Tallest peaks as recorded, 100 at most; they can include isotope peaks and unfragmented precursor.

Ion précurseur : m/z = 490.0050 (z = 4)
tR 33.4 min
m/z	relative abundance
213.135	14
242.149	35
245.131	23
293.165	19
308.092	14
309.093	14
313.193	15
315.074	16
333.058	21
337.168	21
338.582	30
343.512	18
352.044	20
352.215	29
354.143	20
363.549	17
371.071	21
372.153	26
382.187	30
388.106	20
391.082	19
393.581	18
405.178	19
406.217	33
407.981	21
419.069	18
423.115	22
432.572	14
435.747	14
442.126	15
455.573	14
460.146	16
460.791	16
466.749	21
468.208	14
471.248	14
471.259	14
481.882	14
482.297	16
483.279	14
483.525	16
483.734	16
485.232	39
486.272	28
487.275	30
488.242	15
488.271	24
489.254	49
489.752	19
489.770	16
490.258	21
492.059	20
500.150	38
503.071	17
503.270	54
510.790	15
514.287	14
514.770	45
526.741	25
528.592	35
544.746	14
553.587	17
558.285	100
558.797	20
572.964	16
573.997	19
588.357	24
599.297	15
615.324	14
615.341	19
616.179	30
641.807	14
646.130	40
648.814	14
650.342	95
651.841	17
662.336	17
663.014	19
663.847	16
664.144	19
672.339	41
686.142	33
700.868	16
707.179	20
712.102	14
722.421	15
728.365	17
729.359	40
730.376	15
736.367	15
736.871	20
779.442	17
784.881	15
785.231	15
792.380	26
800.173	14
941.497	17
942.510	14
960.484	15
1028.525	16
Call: MLLQQDLSSYKFPHLH [secure]
Backbone bonds with an ion: 10 of 15; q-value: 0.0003; From protein: Acyl-coenzyme A synthetase ACSM2, mitochondrial (Acsm2, Q8K0L3); Protein positions: 318-333; Order not fixed by the main ion series: M1-L2, L3-Q4, Y10-K11, H14-H16
What each peak is: 245.131 b2 | 343.512 y8+++ | 372.153 int(QQD) | 382.187 int(FPH) | 406.217 y3 | 471.259 y7++ | 485.232 int(LQQD) | 486.272 b4 | 503.270 y4 | 514.770 y8++ | 558.285 y9++ | 650.342 y5 | 672.339 y11++ | 729.359 b6 | 736.367 y12++ | 736.871 y12++ iso1 | 941.497 y7 | 1028.525 y8

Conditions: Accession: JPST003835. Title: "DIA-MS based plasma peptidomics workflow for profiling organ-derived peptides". Derived from Mus musculus. No protease digestion was performed before the peptides were measured. Instrument = timsTOF HT.